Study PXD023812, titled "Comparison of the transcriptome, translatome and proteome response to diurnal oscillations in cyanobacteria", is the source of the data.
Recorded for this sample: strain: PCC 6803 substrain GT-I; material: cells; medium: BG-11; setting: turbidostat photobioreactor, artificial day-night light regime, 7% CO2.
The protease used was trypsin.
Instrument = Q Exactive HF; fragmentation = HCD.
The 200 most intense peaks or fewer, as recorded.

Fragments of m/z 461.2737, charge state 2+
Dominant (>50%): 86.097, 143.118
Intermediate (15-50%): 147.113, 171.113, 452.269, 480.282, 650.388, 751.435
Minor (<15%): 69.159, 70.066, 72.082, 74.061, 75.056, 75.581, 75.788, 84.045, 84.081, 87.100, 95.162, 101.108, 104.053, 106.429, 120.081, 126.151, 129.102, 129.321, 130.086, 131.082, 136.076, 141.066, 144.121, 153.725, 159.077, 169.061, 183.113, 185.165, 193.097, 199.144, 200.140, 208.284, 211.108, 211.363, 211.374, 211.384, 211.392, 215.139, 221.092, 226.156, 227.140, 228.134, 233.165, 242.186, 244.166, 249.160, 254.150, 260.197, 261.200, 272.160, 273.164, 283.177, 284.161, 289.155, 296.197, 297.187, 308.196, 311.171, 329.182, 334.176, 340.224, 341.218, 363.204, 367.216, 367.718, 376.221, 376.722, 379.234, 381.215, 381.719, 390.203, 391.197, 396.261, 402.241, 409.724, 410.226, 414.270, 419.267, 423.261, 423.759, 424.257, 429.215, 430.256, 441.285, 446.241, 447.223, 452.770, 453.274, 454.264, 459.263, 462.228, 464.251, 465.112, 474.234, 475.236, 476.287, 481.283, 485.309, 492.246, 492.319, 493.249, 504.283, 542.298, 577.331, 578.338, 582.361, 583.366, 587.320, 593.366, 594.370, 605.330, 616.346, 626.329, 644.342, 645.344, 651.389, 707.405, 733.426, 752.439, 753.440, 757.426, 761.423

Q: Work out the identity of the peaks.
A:
- 147.11: y1
- 260.20: y2
- 423.26: y3
- 480.28: y4
- 593.37: y5
- 297.19: y5^2
- 650.39: y6
- 751.44: y7
- 376.22: y7^2
- 171.11: b2
- 272.16: b3
- 329.18: b4
- 129.10: y1-18
- 130.09: y1-17
- 242.19: y2-18
- 733.43: y7-18
- 367.22: y7-18^2
- 423.76: y8-18^2
- 254.15: b3-18
- 311.17: b4-18
- 644.34: b7-18
- 757.43: b8-18
- 143.12: a2
- 244.17: a3
- 452.27: precursor-18^2
- 131.08: TG-28 internal
- 141.07: TG-18 internal
- 159.08: TG internal
- 193.10: GY-28 internal
- 215.14: LT internal
- 221.09: GY internal
- 228.13: GLG internal
- 334.18: LGY internal
- 391.20: GLGY internal
- 74.06: immonium T
- 84.08: immonium K-17
- 86.10: immonium L/I
- 101.11: immonium K
- 136.08: immonium Y
- 87.10: immonium L/I M+1
- 144.12: a2 M+1
- 261.20: y2 M+1
- 273.16: b3 M+1
- 367.72: y7-18^2 M+1
- 376.72: y7^2 M+1
- 424.26: y8-18^2 M+1
- 452.77: precursor-18^2 M+1
- 453.27: precursor-18^2 M+2
- 481.28: y4 M+1
- 594.37: y5 M+1
- 645.34: b7-18 M+1
- 651.39: y6 M+1
- 752.44: y7 M+1
- 753.44: y7 M+2

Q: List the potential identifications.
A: GLTGLGYLK
Match confidence: secure, 99%